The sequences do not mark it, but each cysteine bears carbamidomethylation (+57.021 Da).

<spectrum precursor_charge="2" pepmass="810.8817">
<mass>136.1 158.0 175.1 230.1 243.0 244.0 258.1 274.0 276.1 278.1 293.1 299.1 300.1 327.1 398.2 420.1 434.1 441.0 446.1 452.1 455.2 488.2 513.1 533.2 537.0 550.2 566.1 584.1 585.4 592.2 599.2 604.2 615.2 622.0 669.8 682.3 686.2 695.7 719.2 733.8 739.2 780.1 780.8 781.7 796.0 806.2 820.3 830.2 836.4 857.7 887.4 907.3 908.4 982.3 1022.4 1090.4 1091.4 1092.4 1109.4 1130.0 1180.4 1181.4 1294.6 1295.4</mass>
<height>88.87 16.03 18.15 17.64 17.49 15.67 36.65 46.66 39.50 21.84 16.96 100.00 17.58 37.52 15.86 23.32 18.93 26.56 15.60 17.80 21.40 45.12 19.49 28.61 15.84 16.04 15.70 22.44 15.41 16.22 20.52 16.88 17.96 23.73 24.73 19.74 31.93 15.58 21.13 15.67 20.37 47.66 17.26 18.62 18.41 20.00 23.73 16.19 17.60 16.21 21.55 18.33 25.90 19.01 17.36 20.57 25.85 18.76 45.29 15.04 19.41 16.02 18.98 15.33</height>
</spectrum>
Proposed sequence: YYNASDSGFQLVEK (almost certain, 99%)
PTMs: none
Chemical formula: C73H105N17O25
Precursor mass error: +1.3 ppm
Share of listed intensity explained: 36%
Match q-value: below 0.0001
Source protein: NAD(P)H-quinone oxidoreductase chain 4 2 (ndhD2, Q10ZG8)
Protein's organism: Trichodesmium erythraeum
Interpreted peaks:
mz,ion
258.1,y2-H2O
276.1,y2
299.1,a2
327.1,b2
441.0,b3
488.2,y4
599.2,b5
686.2,a6
820.3,y7
907.3,y8
1022.4,y9
1091.4,y10-H2O
1092.4,y10-H2O isotope
1109.4,y10
1180.4,y11
1181.4,y11 isotope
1294.6,y12
1295.4,y12 isotope

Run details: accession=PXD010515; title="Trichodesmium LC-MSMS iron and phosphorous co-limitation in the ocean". The sample was sourced from Trichodesmium erythraeum IMS101. Experimental condition: strain: IMS101. Proteolytic enzyme: trypsin. The instrument was Orbitrap Fusion. MS2 resolution: low (0.5 m/z tolerance).